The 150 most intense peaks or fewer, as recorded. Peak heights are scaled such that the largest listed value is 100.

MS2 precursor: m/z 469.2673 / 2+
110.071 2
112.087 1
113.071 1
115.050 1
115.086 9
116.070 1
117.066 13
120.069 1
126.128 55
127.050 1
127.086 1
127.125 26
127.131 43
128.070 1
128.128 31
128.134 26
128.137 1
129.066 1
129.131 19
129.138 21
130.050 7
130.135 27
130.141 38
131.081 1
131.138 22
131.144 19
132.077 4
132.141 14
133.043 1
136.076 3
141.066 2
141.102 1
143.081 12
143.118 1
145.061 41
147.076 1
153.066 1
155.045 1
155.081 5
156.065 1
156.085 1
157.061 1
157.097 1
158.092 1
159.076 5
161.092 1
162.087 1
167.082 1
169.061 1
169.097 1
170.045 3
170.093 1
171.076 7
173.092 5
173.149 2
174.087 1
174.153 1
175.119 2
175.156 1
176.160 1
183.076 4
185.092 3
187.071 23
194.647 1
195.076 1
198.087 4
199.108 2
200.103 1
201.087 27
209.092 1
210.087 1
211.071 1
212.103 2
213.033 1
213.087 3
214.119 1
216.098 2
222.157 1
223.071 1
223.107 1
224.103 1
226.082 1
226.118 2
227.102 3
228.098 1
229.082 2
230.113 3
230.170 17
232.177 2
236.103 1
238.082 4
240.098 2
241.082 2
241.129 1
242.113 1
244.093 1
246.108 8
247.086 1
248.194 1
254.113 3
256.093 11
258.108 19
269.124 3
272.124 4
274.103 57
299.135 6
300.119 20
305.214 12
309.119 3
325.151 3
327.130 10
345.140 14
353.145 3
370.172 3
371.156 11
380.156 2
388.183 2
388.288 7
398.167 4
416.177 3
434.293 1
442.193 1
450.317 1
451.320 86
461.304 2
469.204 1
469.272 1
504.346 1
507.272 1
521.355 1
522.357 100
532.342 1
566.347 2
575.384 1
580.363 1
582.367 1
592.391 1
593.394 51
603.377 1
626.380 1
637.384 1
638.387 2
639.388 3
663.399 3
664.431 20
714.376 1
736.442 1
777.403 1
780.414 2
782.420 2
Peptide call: SGEAAAK[TMTpro] - 0.95
Mods: a TMTpro tag on K7
Formula: C33[13C]7H69N9[15N]2O14
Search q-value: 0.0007
Taxon: Mus musculus
Precursor neutral mass: 936.520 Da
Residues whose order the peaks leave open: S1-G2
Assignments:
mz,ion
451.320,y_1
522.357,y_2
593.394,y_3
664.431,y_4
145.061,b_2
274.103,b_3
345.140,b_4
416.177,b_5
434.293,y_1-NH3
504.346,y_2-H2O
575.384,y_3-H2O
256.093,b_3-H2O
327.130,b_4-H2O
398.167,b_5-H2O
117.066,a_2
246.108,a_3
388.183,a_5
115.086,internal AA-CO
143.081,internal AA
159.076,internal GE-CO
169.061,internal GE-H2O
173.092,internal EA-CO
183.076,internal EA-H2O
187.071,internal GE
201.087,internal EA
214.119,internal AAA
240.098,internal GEA-H2O
254.113,internal EAA-H2O
258.108,internal GEA
272.124,internal EAA
305.214,intact tag
126.128,reporter ion
127.125,reporter ion
127.131,reporter ion
128.128,reporter ion
128.134,reporter ion
128.137,reporter ion
129.131,reporter ion
129.138,reporter ion
130.135,reporter ion
130.141,reporter ion
131.138,reporter ion
131.144,reporter ion
132.141,reporter ion

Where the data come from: The sample comes from Mus musculus. Conditions of this sample: material: chondrocytes; extract: total protein (unenriched); fraction: 09. Digestion enzyme: trypsin. Mass spectrometer: Orbitrap Fusion Lumos.